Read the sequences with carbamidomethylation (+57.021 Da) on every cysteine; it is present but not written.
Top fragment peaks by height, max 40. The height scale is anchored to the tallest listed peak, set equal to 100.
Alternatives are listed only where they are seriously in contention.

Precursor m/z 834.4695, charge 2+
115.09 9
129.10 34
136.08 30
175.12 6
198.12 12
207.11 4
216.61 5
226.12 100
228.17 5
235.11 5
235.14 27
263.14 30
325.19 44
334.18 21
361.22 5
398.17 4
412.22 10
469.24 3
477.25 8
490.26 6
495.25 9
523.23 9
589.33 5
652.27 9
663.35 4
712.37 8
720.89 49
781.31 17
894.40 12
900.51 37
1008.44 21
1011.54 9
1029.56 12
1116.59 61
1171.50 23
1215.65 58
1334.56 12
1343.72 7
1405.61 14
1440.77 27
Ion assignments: y1 = 175.12 | y3 = 361.22 | y4 = 490.26 | y5 = 589.33 | y8 = 900.51 | y9 = 1029.56 | y10 = 1116.59 | y11 = 1215.65 | y12 = 1343.72 | y13 = 1440.77 | y13^2 = 720.89 | b2 = 228.17 | y9-H2O = 1011.54 | y12-H2O^2 = 663.35 | y13-NH3^2 = 712.37 | internal VPQ = 325.19 | internal PQVS = 412.22
Possible identities: {"KVPQVST(+27.99)PTLVEVSR": "90%"}
PTMs: formylation on T7
Molecular formula: C73H126N20O24
Monoisotopic mass: 1666.9254 Da
Share of listed intensity explained: 46%
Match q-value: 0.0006
Measured neutral mass: 1666.924 Da

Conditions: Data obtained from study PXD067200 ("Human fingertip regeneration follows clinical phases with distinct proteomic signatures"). Derived from Homo sapiens. The sample: material: wound fluid; clinical group: fingertip amputation wound; treatment: silicone finger cap. Digestion was done with trypsin. Instrument: Q Exactive HF.